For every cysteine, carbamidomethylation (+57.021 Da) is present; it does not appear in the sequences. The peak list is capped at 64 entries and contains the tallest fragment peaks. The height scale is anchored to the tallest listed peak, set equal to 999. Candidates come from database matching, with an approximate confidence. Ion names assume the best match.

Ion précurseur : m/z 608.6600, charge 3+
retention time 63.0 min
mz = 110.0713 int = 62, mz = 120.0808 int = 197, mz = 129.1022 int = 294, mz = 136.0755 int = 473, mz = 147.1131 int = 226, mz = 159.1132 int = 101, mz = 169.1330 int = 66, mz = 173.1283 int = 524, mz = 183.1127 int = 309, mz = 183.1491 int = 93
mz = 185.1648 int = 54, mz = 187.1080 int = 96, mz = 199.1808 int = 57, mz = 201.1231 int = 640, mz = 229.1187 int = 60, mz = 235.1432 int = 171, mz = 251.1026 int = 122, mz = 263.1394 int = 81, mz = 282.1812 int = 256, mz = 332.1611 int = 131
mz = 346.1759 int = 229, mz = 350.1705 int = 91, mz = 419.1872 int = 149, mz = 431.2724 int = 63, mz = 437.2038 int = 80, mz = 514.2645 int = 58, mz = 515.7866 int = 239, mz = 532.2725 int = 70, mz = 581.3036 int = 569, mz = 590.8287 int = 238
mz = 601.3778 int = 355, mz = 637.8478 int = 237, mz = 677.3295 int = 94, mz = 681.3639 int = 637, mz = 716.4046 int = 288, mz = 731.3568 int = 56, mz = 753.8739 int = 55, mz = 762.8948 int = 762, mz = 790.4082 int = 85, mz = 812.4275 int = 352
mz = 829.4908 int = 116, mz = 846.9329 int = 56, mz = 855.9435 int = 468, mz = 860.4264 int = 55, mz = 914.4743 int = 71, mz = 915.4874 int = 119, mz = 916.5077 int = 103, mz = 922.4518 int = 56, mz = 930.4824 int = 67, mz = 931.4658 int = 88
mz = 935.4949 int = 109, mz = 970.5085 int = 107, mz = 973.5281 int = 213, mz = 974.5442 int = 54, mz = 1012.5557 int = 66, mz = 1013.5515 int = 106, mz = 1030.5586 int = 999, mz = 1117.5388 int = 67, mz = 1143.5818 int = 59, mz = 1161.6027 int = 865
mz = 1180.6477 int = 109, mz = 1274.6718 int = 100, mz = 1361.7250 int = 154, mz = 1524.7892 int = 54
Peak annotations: 147.1131 [y1+]; 431.2724 [y3+]; 601.3778 [y5+]; 716.4046 [y6+]; 829.4908 [y7+]; 916.5077 [y8+]; 973.5281 [y9+]; 1030.5586 [y10+]; 515.7866 [y10++]; 1161.6027 [y11+]; 581.3036 [y11++]; 1274.6718 [y12+]; 637.8478 [y12++]; 1361.7250 [y13+]; 681.3639 [y13++]; 1524.7892 [y14+]; 762.8948 [y14++]; 812.4275 [y15++]; 855.9435 [y16++]; 201.1231 [b2+]; 129.1022 [y1-H2O+]; 1012.5557 [y10-H2O+]; 1013.5515 [y10-NH3+]; 1143.5818 [y11-H2O+]; 846.9329 [y16-H2O++]; 183.1127 [b2-H2O+]; 282.1812 [b3-H2O+]; 532.2725 [b5-H2O+]; 173.1283 [a2+]; 159.1132 [SV-CO internal]; 187.1080 [SV internal]; 229.1187 [ID internal]; 235.1432 [VY-CO internal]; 251.1026 [YS internal]; 263.1394 [VY internal]; 332.1611 [SIM internal]; 350.1705 [SVY internal]; 437.2038 [SVYS internal]; 136.0755 [immonium Y]
Call: ISVYSIMGGSIDGLRQK [99%]
Mods: none
Elemental formula: C79H134N22O25S
Calculated monoisotopic mass: 1822.9611 Da
Error: -1.6 ppm
Bonds covered: 14 of 16
Neutral mass: 1822.958 Da
Order not shown by the fragments: G13-L14, R15-Q16

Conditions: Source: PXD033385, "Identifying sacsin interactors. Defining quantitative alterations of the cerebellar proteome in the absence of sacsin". Species listed for the study: Homo sapiens and Mus musculus. Conditions of this sample: strain: C57BL/6; material: cerebellum; genotype: wild type; extract: whole tissue lysate (8 M urea); method: Orbitrap Exploris 480. Protein cleavage by trypsin. Fragmentation method: HCD.